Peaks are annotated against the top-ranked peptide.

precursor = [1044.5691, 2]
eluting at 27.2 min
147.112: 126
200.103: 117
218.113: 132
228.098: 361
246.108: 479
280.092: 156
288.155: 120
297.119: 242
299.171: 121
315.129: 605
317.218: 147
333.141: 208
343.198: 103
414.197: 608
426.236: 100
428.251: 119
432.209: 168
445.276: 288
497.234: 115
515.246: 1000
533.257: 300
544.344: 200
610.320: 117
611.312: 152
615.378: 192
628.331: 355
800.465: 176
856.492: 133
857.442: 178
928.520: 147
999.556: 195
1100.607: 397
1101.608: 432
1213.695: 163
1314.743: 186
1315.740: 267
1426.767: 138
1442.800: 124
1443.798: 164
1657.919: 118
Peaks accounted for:
147.112,y1 +K
317.218,y3 +AV
445.276,y4 +Q
544.344,y5 +V
615.378,y6 +A
800.465,y8 +NA
928.520,y9 +Q
999.556,y10 +A
1100.607,y11 +T
1213.695,y12 +I
1314.743,y13 +T
1442.800,y14 +Q
246.108,b2 +(cam)-TS
333.141,b3 +S
432.209,b4 +V
533.257,b5 +T
428.251,y4-17
228.098,b2-18
315.129,b3-18
414.197,b4-18
515.246,b5-18
628.331,b6-18
857.442,b8-18
218.113,a2
200.103,internal-AQ
288.155,internal-SVT
299.171,internal-AVQ
343.198,internal-TLQ
1101.608,y11 13C
1315.740,y13 13C
1443.798,y14 13C
Ranking:
1. (cam)-TSSVTLQTITAQNAAVQAVK | 75%
2. another sequence or form | 25%

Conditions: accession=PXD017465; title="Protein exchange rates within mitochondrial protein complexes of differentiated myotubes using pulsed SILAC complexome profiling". The sample material stems from Mus musculus. Sample conditions: strain: C2C12; material: differentiated myotubes, mitochondrial fraction; treatment: pulsed SILAC heavy arginine and lysine; time: 7 hours labelling. The protease used was trypsin. Precursors were fragmented using HCD; instrument: Q Exactive.